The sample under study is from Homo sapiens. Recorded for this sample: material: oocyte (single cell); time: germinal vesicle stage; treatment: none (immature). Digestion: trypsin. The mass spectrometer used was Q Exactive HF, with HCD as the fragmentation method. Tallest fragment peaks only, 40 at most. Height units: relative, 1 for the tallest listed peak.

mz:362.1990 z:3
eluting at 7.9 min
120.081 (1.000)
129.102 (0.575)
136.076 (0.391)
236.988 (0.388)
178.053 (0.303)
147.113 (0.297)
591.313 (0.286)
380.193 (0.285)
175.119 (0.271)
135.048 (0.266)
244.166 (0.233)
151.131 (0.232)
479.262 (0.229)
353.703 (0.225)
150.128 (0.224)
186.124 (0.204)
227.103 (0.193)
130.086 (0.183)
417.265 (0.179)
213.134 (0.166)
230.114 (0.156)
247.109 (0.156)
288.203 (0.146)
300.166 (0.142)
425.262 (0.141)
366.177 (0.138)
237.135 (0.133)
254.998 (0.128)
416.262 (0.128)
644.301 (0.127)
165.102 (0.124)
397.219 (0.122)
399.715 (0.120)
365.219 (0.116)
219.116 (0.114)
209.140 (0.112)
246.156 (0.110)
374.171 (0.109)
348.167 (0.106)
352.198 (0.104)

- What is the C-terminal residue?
  It is lysine (K).

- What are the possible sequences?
  GKNPPPEFAK (very high)

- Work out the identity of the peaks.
  120.08 is imm. F; 129.10 is y1-H2O; 130.09 is y1-NH3; 147.11 is y1; 186.12 is b2; 300.17 is b3; 365.22 is y3; 374.17 is internal PEF; 380.19 is b4-NH3; 397.22 is b4

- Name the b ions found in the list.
  b2, b3 and b4.